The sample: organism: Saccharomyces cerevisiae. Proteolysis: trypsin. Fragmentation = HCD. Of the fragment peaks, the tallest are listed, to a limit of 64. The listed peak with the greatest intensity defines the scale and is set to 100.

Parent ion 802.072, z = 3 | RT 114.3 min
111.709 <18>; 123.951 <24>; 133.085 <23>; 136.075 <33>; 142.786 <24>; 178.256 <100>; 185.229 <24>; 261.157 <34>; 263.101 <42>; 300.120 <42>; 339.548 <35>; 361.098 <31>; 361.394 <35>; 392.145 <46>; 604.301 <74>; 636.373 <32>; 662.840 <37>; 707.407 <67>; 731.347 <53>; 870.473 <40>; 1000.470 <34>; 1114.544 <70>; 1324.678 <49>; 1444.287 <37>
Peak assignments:
636.373 → y5
707.407 → y6 +A
870.473 → y7 +Y
1114.544 → y9 +DE
1324.678 → y11 +PI
662.840 → y11++
263.101 → b2 +N[Deamidated]F
392.145 → b3 +E
604.301 → b5 +VL
261.157 → internal LF
136.075 → Imm-Y
What it could be:
* N[Deamidated]FEVLFLTDPIDEYAFTQLK (0.85)
Molecular formula: C114H166N22O35
Calculated monoisotopic mass: 2403.1886 Da
Matched intensity: 52%
Cleavages seen: 8 of 19
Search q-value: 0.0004
Neutral mass: 2403.194 Da